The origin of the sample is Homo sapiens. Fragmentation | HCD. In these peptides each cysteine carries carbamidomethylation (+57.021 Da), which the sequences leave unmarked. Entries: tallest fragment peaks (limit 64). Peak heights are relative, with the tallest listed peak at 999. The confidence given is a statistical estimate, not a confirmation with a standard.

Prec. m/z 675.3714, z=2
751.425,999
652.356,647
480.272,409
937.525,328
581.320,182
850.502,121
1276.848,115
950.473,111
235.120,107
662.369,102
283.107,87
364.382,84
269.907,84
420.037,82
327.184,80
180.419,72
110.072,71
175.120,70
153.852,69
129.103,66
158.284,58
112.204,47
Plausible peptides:
1) INGQSVVATPHAR, 0.99
Modified residues: none; Molecular formula: C57H96N20O18; Monoisotopic mass: 1348.7211 Da; Error: +5.3 ppm; Share of listed intensity explained: 74%; Protein's organism: Homo sapiens; Neutral mass: 1348.728 Da; Order not shown by the fragments: I1-Q4, P10-A12
Matched peaks:
- immonium H, 110.072
- y1, 175.120
- int(PH), 235.120
- y4, 480.272
- y5, 581.320
- y6, 652.356
- y7, 751.425
- y8, 850.502
- y9, 937.525